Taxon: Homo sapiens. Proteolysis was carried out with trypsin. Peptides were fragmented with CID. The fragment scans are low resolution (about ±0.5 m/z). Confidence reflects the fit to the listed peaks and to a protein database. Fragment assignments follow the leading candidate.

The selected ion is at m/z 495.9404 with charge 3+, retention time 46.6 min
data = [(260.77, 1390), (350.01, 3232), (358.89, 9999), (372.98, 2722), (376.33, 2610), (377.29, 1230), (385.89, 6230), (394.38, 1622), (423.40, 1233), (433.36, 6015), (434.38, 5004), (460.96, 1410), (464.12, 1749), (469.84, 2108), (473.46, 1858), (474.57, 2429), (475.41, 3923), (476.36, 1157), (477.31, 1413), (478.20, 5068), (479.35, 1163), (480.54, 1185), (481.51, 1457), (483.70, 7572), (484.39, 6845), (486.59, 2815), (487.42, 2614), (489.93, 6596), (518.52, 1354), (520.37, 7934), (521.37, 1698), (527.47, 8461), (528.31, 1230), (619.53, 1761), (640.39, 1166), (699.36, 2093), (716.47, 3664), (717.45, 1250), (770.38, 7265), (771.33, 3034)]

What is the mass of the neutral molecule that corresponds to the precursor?
1484.799 Da = 3 × (m/z − 1.00728).

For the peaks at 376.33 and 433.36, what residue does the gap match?
Gap of 57.03 observed, consistent with residue mass 57.02 for glycine (G).

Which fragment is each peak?
m/z 376.33: y1 +K[TMT6plex]
m/z 433.36: y2 +G
m/z 520.37: y3 +S
m/z 260.77: y3^2
m/z 619.53: y4 +V
m/z 716.47: y5 +P
m/z 358.89: y5^2
m/z 394.38: y6^2 +A
m/z 699.36: b5
m/z 770.38: b6 +A
m/z 385.89: b6^2
m/z 483.70: b8^2 +PV
m/z 527.47: b9^2 +S
m/z 518.52: b9-H2O^2
m/z 350.01: b5^2 or y5-H2O^2
m/z 489.93: precursor-H2O^3
m/z 521.37: y3 isotope
m/z 717.45: y5 isotope
m/z 771.33: b6 isotope

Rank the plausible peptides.
[Acetyl]-M[Oxidation]RPQQAPVSGK[TMT6plex] (confidence 99%)

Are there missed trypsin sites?
No site was missed.